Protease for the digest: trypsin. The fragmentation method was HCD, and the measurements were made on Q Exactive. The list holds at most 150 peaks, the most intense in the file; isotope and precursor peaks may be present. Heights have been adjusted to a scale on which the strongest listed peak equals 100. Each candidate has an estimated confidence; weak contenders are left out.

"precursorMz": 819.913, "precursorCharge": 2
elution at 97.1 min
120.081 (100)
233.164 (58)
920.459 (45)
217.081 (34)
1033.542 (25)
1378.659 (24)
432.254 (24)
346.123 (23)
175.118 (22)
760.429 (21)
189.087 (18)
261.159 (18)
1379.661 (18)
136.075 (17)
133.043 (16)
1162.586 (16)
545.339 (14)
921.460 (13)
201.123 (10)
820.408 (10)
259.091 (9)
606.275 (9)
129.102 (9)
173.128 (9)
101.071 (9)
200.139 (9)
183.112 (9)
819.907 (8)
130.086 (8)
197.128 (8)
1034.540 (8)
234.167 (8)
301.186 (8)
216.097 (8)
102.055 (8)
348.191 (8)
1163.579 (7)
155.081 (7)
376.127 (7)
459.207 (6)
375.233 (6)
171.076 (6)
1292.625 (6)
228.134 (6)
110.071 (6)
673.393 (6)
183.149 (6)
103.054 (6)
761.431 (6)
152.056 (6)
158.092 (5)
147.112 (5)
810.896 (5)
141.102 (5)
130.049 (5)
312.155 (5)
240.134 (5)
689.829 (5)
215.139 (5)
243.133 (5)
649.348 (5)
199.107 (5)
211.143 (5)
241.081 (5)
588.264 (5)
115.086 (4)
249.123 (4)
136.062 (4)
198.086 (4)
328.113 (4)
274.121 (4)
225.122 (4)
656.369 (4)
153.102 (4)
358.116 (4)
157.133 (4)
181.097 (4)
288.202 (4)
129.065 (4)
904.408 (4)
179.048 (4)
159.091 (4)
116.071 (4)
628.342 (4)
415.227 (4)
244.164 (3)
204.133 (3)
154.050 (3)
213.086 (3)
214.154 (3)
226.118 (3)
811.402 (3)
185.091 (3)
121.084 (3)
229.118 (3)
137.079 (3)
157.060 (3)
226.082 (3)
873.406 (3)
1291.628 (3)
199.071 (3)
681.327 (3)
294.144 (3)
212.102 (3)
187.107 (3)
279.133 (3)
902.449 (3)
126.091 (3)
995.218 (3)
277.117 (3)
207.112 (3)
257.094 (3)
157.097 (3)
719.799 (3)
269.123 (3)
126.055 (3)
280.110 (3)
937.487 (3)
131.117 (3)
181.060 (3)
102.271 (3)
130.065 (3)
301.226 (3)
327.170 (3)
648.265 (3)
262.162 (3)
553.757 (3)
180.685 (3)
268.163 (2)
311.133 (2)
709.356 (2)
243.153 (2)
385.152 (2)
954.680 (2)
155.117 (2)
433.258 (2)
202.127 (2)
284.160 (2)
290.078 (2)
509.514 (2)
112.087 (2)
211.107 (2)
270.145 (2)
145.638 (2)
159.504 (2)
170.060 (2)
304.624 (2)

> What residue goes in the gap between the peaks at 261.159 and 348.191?
The gap is 87.032, which matches serine (S), residue mass 87.032.

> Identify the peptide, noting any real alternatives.
FISEEIC(+57.02)SQLGSLR
Certainty: 0.99
Could also be: nothing close

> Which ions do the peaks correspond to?
101.07 -> imm(Q), 102.06 -> imm(E), 112.09 -> imm(R-NH3), 120.08 -> imm(F), 121.08 -> imm(F) isotope, 133.04 -> imm(C(cam)), 158.09 -> y1-NH3, 173.13 -> int IS-CO, 175.12 -> y1, 183.11 -> int IS-H2O, 189.09 -> int SE-CO, 198.09 -> int SQ-H2O, 199.07 -> int SE-H2O, 201.12 -> int IS, 202.13 -> int IS isotope, 215.14 -> int EI-CO, 216.10 -> int SQ, 217.08 -> int SE, 225.12 -> int EI-H2O, 233.16 -> a2, 234.17 -> a2 isotope, 241.08 -> int EE-H2O, 243.13 -> int EI, 259.09 -> int EE, 261.16 -> b2, 262.16 -> b2 isotope, 274.12 -> int IC(+57.02), 288.20 -> y2, 328.11 -> int SEE-H2O, 346.12 -> int SEE, 348.19 -> b3, 358.12 -> int C(+57.02)SQ-H2O, 375.23 -> y3, 376.13 -> int C(+57.02)SQ, 415.23 -> y4-NH3, 432.25 -> y4, 433.26 -> y4 isotope, 459.21 -> int ISEE, 545.34 -> y5, 588.26 -> b5-H2O, 606.28 -> b5, 656.37 -> y6-NH3, 673.39 -> y6, 689.83 -> y12(2+), 760.43 -> y7, 761.43 -> y7 isotope, 810.90 -> precursor-H2O(2+), 811.40 -> precursor-H2O(2+) isotope, 819.91 -> precursor(2+), 820.41 -> precursor(2+) isotope, 902.45 -> y8-H2O, 920.46 -> y8, 921.46 -> y8 isotope, 1033.54 -> y9, 1034.54 -> y9 isotope, 1162.59 -> y10, 1163.58 -> y10 isotope, 1291.63 -> y11, 1378.66 -> y12, 1379.66 -> y12 isotope

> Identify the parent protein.
BMA-SPP-10 (bma-spp-10, A0A1U7F3L5), residues 172 to 185.

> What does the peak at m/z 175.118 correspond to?
mz=175.118; ion=y1; description=the last residue (R), charge 1+